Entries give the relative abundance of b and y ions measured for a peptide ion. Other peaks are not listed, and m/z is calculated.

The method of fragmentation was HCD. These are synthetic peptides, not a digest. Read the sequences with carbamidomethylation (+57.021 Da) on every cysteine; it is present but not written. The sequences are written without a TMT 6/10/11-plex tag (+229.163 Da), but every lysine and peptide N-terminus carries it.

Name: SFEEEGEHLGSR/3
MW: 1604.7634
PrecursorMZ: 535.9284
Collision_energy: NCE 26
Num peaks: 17
175.119 21 y1
285.161 81 y5 2+
319.172 87 y3
378.193 96 y7 2+
432.257 81 y4
442.715 65 y8 2+
464.271 25 b2
507.236 26 y9 2+
569.315 65 y5
587.764 100 b8 2+
593.313 52 b3
644.306 26 b9 2+
722.356 84 b4
755.379 42 y7
851.398 48 b5
908.420 26 b6
1037.463 72 b7

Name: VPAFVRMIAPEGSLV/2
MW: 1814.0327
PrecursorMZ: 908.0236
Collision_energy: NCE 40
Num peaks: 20
231.170 31 y2
329.239 100 b1
426.291 3 b2
497.328 9 b3
515.807 2 b7 2+
572.349 7 b8 2+
601.319 10 y6
607.868 2 b9 2+
644.397 15 b4
672.356 4 y7
720.915 2 b11 2+
743.465 6 b5
749.426 3 b12 2+
792.942 4 b13 2+
899.566 3 b6
1072.582 3 y10
1143.691 2 b8
1171.650 2 y11
1389.756 5 y13
1486.809 45 y14

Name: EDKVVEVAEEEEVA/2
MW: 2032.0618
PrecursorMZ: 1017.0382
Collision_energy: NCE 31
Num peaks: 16
189.123 5 y2
359.213 4 b1
474.240 14 b2
629.376 35 b7 2+
664.895 30 b8 2+
729.416 48 b9 2+
793.938 53 b10 2+
831.498 5 b3
858.459 75 b11 2+
922.980 100 b12 2+
930.566 6 b4
972.514 21 b13 2+
1029.635 6 b5
1158.677 6 b6
1257.745 5 b7
1328.783 3 b8